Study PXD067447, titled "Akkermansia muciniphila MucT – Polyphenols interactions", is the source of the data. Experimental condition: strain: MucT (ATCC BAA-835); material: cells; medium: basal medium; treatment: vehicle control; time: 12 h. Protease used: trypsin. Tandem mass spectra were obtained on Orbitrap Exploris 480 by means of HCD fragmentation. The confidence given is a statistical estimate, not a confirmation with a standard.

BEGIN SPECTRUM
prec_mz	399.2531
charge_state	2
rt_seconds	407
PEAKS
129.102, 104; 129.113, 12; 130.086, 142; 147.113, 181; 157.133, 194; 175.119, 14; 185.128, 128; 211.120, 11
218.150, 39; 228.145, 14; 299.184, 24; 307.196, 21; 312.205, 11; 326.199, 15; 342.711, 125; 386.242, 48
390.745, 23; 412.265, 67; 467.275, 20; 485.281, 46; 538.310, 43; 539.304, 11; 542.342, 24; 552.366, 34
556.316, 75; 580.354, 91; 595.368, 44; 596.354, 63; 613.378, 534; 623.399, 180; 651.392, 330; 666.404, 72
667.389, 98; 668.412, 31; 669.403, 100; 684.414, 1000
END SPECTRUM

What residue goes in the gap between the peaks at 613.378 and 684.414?
The gap amounts to 71.036; the matching residue is alanine (A) at residue mass 71.037.

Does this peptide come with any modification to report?
Nope.

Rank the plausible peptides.
IAARPAAK, 99%

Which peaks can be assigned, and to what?
129.102 [y1-H2O], 129.113 [immonium R], 130.086 [y1-NH3], 147.113 [y1], 157.133 [a2], 185.128 [b2], 218.150 [y2], 228.145 [int. AR], 299.184 [int. AAR], 307.196 [y6^2], 326.199 [b7^2], 342.711 [y7^2], 386.242 [y4], 390.745 [parent-NH3^2], 412.265 [b4], 542.342 [y5], 580.354 [b6], 596.354 [y6-NH3], 613.378 [y6], 623.399 [a7], 651.392 [b7], 667.389 [y7-NH3], 684.414 [y7]